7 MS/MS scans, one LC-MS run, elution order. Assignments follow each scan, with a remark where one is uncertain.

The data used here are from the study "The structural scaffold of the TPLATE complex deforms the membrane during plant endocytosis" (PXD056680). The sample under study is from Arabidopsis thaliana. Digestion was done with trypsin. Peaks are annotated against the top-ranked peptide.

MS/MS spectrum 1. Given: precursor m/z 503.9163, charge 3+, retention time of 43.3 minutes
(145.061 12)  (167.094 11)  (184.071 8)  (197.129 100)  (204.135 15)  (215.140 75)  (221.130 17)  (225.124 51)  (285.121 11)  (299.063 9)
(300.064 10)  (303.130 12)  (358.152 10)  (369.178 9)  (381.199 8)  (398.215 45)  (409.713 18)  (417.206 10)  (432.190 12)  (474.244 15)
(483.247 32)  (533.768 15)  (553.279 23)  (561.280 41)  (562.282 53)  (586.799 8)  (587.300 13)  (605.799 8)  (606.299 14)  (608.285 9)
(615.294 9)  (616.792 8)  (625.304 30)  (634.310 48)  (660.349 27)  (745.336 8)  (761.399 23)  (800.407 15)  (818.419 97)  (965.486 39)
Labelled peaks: 145.061 -> internal-GS; 204.135 -> y2+; 215.140 -> a2+; 225.124 -> b2-H2O+; 303.130 -> internal-GSGT; 358.152 -> internal-YH[Carbamidomethyl]; 369.178 -> b4-H2O+; 381.199 -> y6++; 398.215 -> y3+; 409.713 -> y7++; 474.244 -> y8-H2O++; 483.247 -> y8++; 533.768 -> y9++; 553.279 -> y10-H2O++; 561.280 -> y4+; 562.282 -> y10++; 605.799 -> y11++; 625.304 -> y12-H2O++; 634.310 -> y12++; 660.349 -> y5+; 761.399 -> y6+; 800.407 -> y7-H2O+; 818.419 -> y7+; 965.486 -> y8+
Leading candidate: ELGSGTFGTVYH[Carbamidomethyl]GK
Match probability: 75%
Next best: anything else (prob. 25%)
Precursor neutral mass: 1508.727 Da

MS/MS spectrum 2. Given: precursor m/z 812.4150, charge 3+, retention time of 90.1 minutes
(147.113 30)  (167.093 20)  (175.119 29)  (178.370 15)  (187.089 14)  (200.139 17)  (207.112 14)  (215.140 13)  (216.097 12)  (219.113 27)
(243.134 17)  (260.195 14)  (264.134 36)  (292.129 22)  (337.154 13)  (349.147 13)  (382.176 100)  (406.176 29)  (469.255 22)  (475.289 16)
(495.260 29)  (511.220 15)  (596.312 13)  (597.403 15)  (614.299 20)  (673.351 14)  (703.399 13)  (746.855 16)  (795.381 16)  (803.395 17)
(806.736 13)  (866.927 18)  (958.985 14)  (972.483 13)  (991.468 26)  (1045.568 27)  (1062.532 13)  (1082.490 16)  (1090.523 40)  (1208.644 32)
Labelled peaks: 147.113 -> y1+; 215.140 -> internal-TL; 216.097 -> internal-NT; 260.195 -> y2+; 264.134 -> a2+; 292.129 -> b2+; 406.176 -> b3+; 475.289 -> y4+; 596.312 -> y10-NH3++; 614.299 -> b10++; 673.351 -> y11++; 703.399 -> y6+; 806.736 -> precursor-NH3+++; 866.927 -> b14++; 958.985 -> y16++; 972.483 -> b16-NH3++; 991.468 -> b8+; 1045.568 -> y9+; 1062.532 -> a9+; 1090.523 -> b9+; 1208.644 -> y10+
Leading candidate: [Carbamidomethyl]-AYNIHTYAVHYTLQLDNTIK
Match probability: 65%
Next best: anything else (prob. 35%)
Precursor neutral mass: 2434.223 Da

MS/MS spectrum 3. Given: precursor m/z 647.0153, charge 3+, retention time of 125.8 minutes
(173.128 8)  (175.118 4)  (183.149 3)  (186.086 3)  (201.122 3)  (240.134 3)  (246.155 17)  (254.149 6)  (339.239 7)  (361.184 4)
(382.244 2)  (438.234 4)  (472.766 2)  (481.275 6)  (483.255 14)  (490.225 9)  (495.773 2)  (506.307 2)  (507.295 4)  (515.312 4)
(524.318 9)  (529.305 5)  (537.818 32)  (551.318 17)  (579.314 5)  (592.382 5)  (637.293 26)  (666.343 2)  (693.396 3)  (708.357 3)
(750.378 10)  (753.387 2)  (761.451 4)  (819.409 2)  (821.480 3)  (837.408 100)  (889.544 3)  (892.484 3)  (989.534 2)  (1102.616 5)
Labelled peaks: 173.128 -> internal-IS-CO; 175.118 -> y1+; 186.086 -> b2+; 201.122 -> internal-IS; 246.155 -> y2+; 254.149 -> b5-NH3++; 339.239 -> internal-KPL; 361.184 -> y3+; 490.225 -> y4+; 506.307 -> b5-H2O+; 507.295 -> b5-NH3+; 524.318 -> b5+; 579.314 -> internal-PGTD[Dehydrated]II; 637.293 -> y5+; 708.357 -> y13++; 750.378 -> y6+; 819.409 -> y7-H2O+; 837.408 -> y7+; 989.534 -> b10+; 1102.616 -> b11+
Leading candidate: GQKPLPGTD[Dehydrated]IISLFEDAR
Match probability: 60%
Next best: GQKPLPGT[Dehydrated]DIISLFEDAR (prob. 25%)
Precursor neutral mass: 1938.024 Da

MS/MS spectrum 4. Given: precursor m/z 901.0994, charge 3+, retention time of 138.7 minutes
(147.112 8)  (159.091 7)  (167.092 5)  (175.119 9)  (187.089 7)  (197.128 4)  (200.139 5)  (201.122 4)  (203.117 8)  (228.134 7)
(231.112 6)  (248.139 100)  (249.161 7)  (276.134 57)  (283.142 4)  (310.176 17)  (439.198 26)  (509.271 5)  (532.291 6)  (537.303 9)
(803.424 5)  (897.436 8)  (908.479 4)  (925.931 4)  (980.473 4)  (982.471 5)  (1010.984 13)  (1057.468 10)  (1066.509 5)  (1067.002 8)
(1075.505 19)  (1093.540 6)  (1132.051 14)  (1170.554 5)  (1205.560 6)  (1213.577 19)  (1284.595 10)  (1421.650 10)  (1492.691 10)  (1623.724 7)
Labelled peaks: 147.112 -> y1+; 200.139 -> internal-LN-CO; 228.134 -> internal-LN; 248.139 -> a2+; 276.134 -> b2+; 310.176 -> y2+; 439.198 -> b3+; 537.303 -> y4+; 897.436 -> y8+; 925.931 -> y16++; 982.471 -> y17++; 1010.984 -> y18++; 1057.468 -> y9+; 1066.509 -> y19-H2O++; 1067.002 -> y19-NH3++; 1075.505 -> y19++; 1132.051 -> y20++; 1170.554 -> y10+; 1213.577 -> y21++; 1284.595 -> y11+; 1421.650 -> y12+; 1492.691 -> y13+; 1623.724 -> y14+
Leading candidate: [Carbamidomethyl]-AFYIEGLNLMAHNLC[Carbamidomethyl]SGTDNIYK
Match probability: 70%
Next best: anything else (prob. 30%)
Precursor neutral mass: 2700.276 Da

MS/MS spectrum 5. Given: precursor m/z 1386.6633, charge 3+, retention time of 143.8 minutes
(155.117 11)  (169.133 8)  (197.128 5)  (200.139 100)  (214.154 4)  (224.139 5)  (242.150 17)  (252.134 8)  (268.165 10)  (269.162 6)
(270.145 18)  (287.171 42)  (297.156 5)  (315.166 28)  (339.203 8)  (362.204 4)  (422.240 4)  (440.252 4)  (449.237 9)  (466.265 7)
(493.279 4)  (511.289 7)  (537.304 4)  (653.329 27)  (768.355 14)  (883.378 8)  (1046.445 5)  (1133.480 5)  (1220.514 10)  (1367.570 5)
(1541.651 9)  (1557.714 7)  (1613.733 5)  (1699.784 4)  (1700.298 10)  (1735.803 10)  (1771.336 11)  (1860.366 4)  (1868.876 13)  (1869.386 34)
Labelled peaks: 242.150 -> internal-VAA; 268.165 -> internal-PVA; 315.166 -> internal-AATA; 339.203 -> internal-PVAA; 362.204 -> y3+; 440.252 -> internal-PVAAT; 449.237 -> y4+; 511.289 -> internal-PVAATA; 653.329 -> y6+; 768.355 -> y7+; 883.378 -> y8+; 1046.445 -> y9+; 1133.480 -> y10+; 1220.514 -> y11+; 1367.570 -> y12+; 1541.651 -> y14+
Leading candidate: RISPVAATAISTIQSM[Oxidation]PLSGFGNSNVSSFSSYDDGFSSQK at M+1
Match probability: 60%
Next best: RISPVAATAISTIQSM[Oxidation]PLSGFGN[Deamidated]SNVSSFSSYDDGFSSQK (prob. 15%); RISPVAATAISTIQSM[Oxidation]PLSGFGNSN[Deamidated]VSSFSSYDDGFSSQK (prob. 10%); anything else (prob. 15%)
Precursor neutral mass: 4156.968 Da (M+1 peak)

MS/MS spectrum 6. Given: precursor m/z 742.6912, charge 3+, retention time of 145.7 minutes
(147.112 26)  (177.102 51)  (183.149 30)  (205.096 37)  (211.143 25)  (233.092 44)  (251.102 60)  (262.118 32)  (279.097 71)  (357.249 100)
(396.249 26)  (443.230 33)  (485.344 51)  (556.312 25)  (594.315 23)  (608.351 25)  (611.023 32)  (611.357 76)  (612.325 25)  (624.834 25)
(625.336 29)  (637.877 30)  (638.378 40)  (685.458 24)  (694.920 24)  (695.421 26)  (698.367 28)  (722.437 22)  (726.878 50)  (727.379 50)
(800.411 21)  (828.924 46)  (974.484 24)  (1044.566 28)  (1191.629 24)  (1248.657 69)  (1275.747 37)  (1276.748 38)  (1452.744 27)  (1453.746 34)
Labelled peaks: 147.112 -> y1+; 177.102 -> internal-GF-CO; 183.149 -> internal-PI-CO; 205.096 -> internal-GF; 211.143 -> internal-PI; 251.102 -> a2+; 262.118 -> internal-GFG; 279.097 -> b2+; 357.249 -> y3+; 485.344 -> y4+; 624.834 -> y11++; 625.336 -> y11++ isotope; 685.458 -> y6+; 698.367 -> y12++; 726.878 -> y13++; 727.379 -> y13++ isotope; 800.411 -> y14++; 828.924 -> y15++; 974.484 -> y18++; 1044.566 -> y9+; 1191.629 -> y10+; 1248.657 -> y11+; 1452.744 -> y13+; 1453.746 -> y13+ isotope
Leading candidate: YDSGFGFGFGFD[Dehydrated]DFSIKPIK
Match probability: 45%
Next best: YDSGFGFGFGFDD[Dehydrated]FSIKPIK (prob. 45%)
Precursor neutral mass: 2225.052 Da

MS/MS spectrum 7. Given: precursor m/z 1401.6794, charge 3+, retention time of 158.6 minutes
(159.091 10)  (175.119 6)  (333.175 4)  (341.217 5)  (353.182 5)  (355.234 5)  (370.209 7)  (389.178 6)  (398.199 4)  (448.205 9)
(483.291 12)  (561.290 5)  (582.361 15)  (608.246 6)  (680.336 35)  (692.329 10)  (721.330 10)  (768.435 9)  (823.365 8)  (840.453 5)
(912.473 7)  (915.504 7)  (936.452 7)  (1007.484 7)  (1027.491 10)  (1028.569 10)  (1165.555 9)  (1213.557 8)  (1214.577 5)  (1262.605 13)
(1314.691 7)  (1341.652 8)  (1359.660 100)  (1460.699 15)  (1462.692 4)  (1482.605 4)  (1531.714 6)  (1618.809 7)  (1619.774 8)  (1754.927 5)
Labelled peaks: 159.091 -> imm W; 333.175 -> y3+; 341.217 -> b3+; 353.182 -> internal-TPPG; 370.209 -> internal-VQAA; 448.205 -> y4+; 483.291 -> b5+; 561.290 -> y5+; 582.361 -> b6+; 680.336 -> y13++; 692.329 -> y6+; 768.435 -> b7+; 823.365 -> y7+; 915.504 -> b8+; 936.452 -> y8+; 1007.484 -> y9+; 1165.555 -> y11+; 1262.605 -> y12+; 1341.652 -> y13-H2O+; 1359.660 -> y13+; 1460.699 -> y14+
Leading candidate: LVQAAVWFLGENANYAASEYAWESATPPGTALMMLDADK at M+1
Match probability: 80%
Next best: anything else (prob. 20%)
Precursor neutral mass: 4202.016 Da (M+1 peak)